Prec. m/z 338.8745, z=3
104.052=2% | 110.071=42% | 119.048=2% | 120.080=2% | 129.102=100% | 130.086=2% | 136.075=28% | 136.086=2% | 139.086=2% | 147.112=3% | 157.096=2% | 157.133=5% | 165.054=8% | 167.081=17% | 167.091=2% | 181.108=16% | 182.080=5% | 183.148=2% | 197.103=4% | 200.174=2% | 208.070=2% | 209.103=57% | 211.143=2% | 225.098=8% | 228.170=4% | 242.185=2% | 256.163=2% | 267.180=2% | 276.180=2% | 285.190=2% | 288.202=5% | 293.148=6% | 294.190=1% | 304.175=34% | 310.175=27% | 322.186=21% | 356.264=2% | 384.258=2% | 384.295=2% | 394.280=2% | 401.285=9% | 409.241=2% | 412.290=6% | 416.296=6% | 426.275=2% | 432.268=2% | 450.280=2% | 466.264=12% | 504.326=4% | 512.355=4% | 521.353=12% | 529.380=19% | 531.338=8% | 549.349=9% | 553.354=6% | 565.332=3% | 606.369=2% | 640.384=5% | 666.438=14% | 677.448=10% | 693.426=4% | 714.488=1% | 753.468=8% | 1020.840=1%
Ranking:
#1 HAIKVGVKY | firm
Modified residues: none
Molecular formula: C48H79N13O11
Calculated monoisotopic mass: 1013.6022 Da
Intensity explained: 71%
Neutral mass: 1013.602 Da
Residues whose order the peaks leave open: H1-A2
Peak identities: 129.102 VG-CO internal, 209.103 b2+, 110.071 imm. H, 304.175 b3-H2O+, 136.075 imm. Y, 310.175 y2+, 322.186 b3+, 181.108 a2+, 521.353 a5+, 466.264 y4+, 549.349 b5+, 531.338 b5-H2O+, 412.290 AIKV internal, 293.148 y2-NH3+, 182.080 y1+, 693.426 y6+, 228.170 KV internal, 565.332 y5+, 256.163 VGV internal, 242.185 IK internal, 157.096 VG internal, 450.280 b4+, 432.268 b4-H2O+, 384.258 KVGV internal, 285.190 KVG internal, 606.369 b6+, 200.174 KV-CO internal, 409.241 y3+, 294.190 a3+

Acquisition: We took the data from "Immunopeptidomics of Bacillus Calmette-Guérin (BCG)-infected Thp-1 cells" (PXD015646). The sample: organism: Homo sapiens infected with Mycobacterium bovis BCG; strain: THP-1; material: macrophage-like cells (PMA-differentiated); treatment: infection with BCG-GFP; extract: HLA class I-bound peptides (W6/32 immunoprecipitation); fraction: pooled even HPLC fractions. A protease was not used on the sample before the peptides were measured. MS/MS acquired on Orbitrap Fusion Lumos.